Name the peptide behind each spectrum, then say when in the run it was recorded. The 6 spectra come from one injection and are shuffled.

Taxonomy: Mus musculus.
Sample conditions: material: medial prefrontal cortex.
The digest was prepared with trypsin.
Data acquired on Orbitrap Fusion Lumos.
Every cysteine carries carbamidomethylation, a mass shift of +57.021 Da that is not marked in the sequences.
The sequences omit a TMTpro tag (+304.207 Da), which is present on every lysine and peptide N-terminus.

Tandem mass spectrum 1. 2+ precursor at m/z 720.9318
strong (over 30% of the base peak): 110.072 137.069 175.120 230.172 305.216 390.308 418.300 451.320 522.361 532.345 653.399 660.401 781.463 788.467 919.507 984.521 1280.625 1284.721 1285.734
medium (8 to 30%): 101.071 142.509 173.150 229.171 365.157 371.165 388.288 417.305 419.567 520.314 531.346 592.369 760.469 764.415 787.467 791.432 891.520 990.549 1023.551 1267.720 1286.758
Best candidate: LNQQMAK
Estimated confidence: 99%
Ion assignments: [(451.320, "y1"), (305.216, "tag ion"), (919.507, "b5"), (418.300, "b1"), (788.467, "b4"), (653.399, "y3"), (532.345, "b2"), (522.361, "y2"), (660.401, "b3"), (390.308, "a1"), (781.463, "y4"), (101.071, "imm Q"), (990.549, "b6"), (1023.551, "y6"), (760.469, "a4")]
Elution time: 28.1 minutes

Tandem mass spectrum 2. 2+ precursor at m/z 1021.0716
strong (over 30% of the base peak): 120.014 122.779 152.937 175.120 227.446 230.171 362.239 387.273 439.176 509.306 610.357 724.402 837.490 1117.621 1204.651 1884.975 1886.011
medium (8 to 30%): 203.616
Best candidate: GFTNLSTTLSAQELVR
Estimated confidence: 99%
Ion assignments: [(175.120, "y1"), (837.490, "b5"), (1117.621, "y10"), (724.402, "b4"), (387.273, "y3"), (1204.651, "y11"), (509.306, "b2"), (610.357, "b3"), (362.239, "b1")]
Elution time: 47.6 minutes

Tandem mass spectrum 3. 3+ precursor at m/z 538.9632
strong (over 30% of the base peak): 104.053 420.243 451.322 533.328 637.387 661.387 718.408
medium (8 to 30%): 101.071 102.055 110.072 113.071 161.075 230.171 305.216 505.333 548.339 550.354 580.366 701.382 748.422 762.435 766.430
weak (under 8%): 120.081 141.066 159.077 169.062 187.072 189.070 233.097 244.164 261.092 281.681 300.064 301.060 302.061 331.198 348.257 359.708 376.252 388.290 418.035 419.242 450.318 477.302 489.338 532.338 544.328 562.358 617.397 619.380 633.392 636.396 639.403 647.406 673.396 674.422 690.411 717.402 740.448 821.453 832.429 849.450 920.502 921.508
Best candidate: DLQGMEGEK
Estimated confidence: 99%
Ion assignments: [(718.408, "b4"), (451.322, "y1"), (420.243, "b1"), (104.053, "imm M"), (533.328, "b2"), (637.387, "y3"), (661.387, "b3"), (102.055, "imm E"), (766.430, "y4"), (305.216, "tag ion"), (101.071, "imm Q"), (580.366, "y2"), (701.382, "b4-NH3"), (161.075, "internal GM-CO"), (748.422, "y4-H2O"), (505.333, "a2"), (169.062, "internal EG-H2O"), (187.072, "internal EG"), (821.453, "a5"), (849.450, "b5"), (633.392, "a3"), (281.681, "y2-H2O^2"), (159.077, "internal EG-CO"), (189.070, "internal GM"), (562.358, "y2-H2O"), (690.411, "a4"), (261.092, "internal ME"), (619.380, "y3-H2O"), (233.097, "internal ME-CO"), (832.429, "b5-NH3")]
Another precursor seems to contribute: ATAVDITTSK (3+, m/z 538.99): b2 477.302, b3 548.339, y3 639.403, b4 647.406, y4 740.448, b5 762.435
Elution time: 31.8 minutes

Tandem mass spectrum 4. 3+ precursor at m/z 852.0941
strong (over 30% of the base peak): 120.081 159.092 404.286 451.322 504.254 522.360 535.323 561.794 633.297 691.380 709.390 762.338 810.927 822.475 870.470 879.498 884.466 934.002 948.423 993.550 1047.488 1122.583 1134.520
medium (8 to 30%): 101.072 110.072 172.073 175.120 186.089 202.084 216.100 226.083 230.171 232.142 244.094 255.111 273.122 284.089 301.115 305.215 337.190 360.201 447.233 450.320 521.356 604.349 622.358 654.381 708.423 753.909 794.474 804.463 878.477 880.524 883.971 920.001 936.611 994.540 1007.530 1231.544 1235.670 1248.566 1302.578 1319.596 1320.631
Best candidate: VMSSIGNELANSVWEEGSQGR
Estimated confidence: 99%
Ion assignments: [(948.423, "y8"), (709.390, "b4"), (879.498, "b6"), (404.286, "b1"), (691.380, "b4-H2O"), (822.475, "b5"), (762.338, "y7"), (504.254, "y5"), (1122.583, "b8"), (633.297, "y6"), (159.092, "imm W"), (993.550, "b7"), (535.323, "b2"), (1134.520, "y10"), (1047.488, "y9"), (622.358, "b3"), (1248.566, "y11"), (1319.596, "y12"), (305.215, "tag ion"), (175.120, "y1"), (804.463, "b5-H2O"), (1302.578, "y12-NH3"), (301.115, "internal GNE"), (255.111, "internal ANS-H2O"), (216.100, "internal SQ"), (232.142, "y2"), (172.073, "internal GN"), (273.122, "internal ANS"), (186.089, "internal AN"), (226.083, "internal NE-H2O"), (101.072, "imm Q"), (202.084, "internal NS"), (1231.544, "y11-NH3"), (604.349, "b3-H2O"), (244.094, "internal NE"), (447.233, "y4"), (1235.670, "b9"), (360.201, "y3")]
Elution time: 55.3 minutes

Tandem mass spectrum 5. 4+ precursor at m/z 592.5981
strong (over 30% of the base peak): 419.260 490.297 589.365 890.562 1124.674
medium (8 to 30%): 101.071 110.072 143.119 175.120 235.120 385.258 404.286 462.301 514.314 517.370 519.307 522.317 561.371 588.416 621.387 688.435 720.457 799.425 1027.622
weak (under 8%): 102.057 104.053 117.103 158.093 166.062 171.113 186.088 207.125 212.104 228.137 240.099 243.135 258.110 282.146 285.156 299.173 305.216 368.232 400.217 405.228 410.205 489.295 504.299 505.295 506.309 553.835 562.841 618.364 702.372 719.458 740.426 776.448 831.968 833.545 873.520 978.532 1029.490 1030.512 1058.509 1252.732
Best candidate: NAVVQGLEQPHGLVVHPLR
Estimated confidence: 99%
Ion assignments: [(490.297, "b2"), (589.365, "b3"), (1124.674, "y10"), (419.260, "b1"), (890.562, "y8"), (110.072, "imm H"), (385.258, "y3"), (175.120, "y1"), (462.301, "a2"), (688.435, "b4"), (101.071, "imm Q"), (1027.622, "y9"), (522.317, "y4"), (561.371, "a3"), (720.457, "y6"), (235.120, "internal PH"), (621.387, "y5"), (514.314, "y9^2"), (143.119, "internal AV-CO"), (833.545, "y7"), (562.841, "y10^2"), (368.232, "y3-NH3"), (831.968, "y15-NH3^2"), (618.364, "y11-NH3^2"), (102.057, "imm E"), (207.125, "internal PH-CO"), (171.113, "internal AV"), (186.088, "internal QG"), (228.137, "internal VQ"), (240.099, "internal EQ-H2O"), (505.295, "y4-NH3"), (873.520, "b6"), (305.216, "tag ion"), (776.448, "y14^2"), (504.299, "internal PHGLV"), (285.156, "internal VQG"), (243.135, "internal LE"), (258.110, "internal EQ"), (299.173, "internal QGL"), (405.228, "internal PHGL"), (1252.732, "y11"), (158.093, "y1-NH3")]
Another precursor seems to contribute: VLAMSGDPNYLHR (3+, m/z 592.99): b2 517.370, y5 702.372, y6 799.425, b7 978.532, y9 1058.509
Elution time: 36.2 minutes

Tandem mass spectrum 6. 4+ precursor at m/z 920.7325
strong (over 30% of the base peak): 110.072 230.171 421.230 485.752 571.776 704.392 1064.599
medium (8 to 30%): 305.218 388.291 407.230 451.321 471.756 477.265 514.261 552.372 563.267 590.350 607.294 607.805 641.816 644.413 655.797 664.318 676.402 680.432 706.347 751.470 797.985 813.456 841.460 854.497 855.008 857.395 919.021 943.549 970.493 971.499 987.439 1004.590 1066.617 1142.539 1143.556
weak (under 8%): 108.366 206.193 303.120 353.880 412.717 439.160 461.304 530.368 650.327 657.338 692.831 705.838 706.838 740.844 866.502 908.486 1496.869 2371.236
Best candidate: GDLNHEGDANTSGTGLEGGPKPTDAQTK
Estimated confidence: 99%
Ion assignments: [(704.392, "b4"), (110.072, "imm H"), (571.776, "b8^2"), (1064.599, "y7"), (421.230, "b5^2"), (485.752, "b6^2"), (477.265, "b2"), (751.470, "y4"), (451.321, "y1"), (664.318, "b10^2"), (305.218, "tag ion"), (552.372, "y2"), (841.460, "b5"), (563.267, "b8-NH3^2"), (607.294, "b9^2"), (590.350, "b3"), (514.261, "b7^2"), (1142.539, "b8"), (857.395, "b15-NH3^2"), (854.497, "y11^2"), (971.499, "b6 M+1"), (813.456, "a5"), (676.402, "a4"), (970.493, "b6"), (919.021, "y12^2"), (680.432, "y3"), (655.797, "b10-NH3^2"), (439.160, "internal HEGD"), (866.502, "y5"), (412.717, "b5-NH3^2"), (530.368, "internal PK"), (705.838, "b11-H2O^2")]
Elution time: 25.9 minutes